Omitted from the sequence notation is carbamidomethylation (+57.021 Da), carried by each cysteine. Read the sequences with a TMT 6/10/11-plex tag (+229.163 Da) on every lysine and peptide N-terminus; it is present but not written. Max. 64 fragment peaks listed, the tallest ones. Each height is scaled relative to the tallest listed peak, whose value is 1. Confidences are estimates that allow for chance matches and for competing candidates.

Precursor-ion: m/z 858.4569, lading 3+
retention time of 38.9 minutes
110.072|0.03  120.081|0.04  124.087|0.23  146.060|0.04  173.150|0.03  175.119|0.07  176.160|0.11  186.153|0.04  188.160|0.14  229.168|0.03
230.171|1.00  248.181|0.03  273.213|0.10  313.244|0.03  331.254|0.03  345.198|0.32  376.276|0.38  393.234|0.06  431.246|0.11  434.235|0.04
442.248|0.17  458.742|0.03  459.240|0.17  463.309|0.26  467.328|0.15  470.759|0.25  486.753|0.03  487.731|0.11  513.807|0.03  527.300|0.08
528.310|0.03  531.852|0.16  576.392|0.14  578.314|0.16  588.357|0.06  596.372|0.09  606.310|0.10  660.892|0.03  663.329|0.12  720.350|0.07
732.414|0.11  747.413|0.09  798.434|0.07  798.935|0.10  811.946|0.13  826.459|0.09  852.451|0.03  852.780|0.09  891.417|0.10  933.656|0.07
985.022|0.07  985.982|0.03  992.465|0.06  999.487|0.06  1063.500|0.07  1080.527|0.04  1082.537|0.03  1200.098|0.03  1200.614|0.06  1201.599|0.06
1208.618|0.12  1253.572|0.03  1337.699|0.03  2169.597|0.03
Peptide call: DNFGGGNTAW(+3.99)EEEKLSK (confidence 90%)
Formula: C104[13C]12H180N25[15N]3O37 | Theoretical neutral mass: 2572.3378 Da | Error: +4.3 ppm | Intensity explained: 58% | Protein: Protein disulfide isomerase Creld1 (Creld1, Q91XD7) | Protein positions: 66-82 | Protein's organism: Mus musculus
Fragment ions:
230.17: intact tag
376.28: y_1
345.20: b_1
463.31: y_2
459.24: b_2
531.85: y_5^2
578.31: a_3
467.33: y_4^2
576.39: y_3
663.33: b_4
431.25: a_2
606.31: b_3
891.42: b_7
852.78: precursor-NH3^3
747.41: y_8-NH3^2
596.37: y_6^2
933.66: y_4
720.35: b_5
1063.50: b_9
992.47: b_8
999.49: b_14^2
120.08: imm. F
1253.57: b_10
852.45: precursor-H2O^3
660.89: y_7^2

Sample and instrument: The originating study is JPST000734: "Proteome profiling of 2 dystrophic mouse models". Sampled organism(s): Mus musculus. Recorded for this sample: strain: C57BL/6 background; material: tibialis anterior muscle; health: mixed: healthy and Duchenne muscular dystrophy models; time: 80 weeks of age; multiplexed genotypes: wild type, mdx, mdx52 (3 mice each); fraction: IEF fraction 45. The enzyme used for digestion was trypsin. Mass spectrometer: Q Exactive. Fragmentation method: HCD.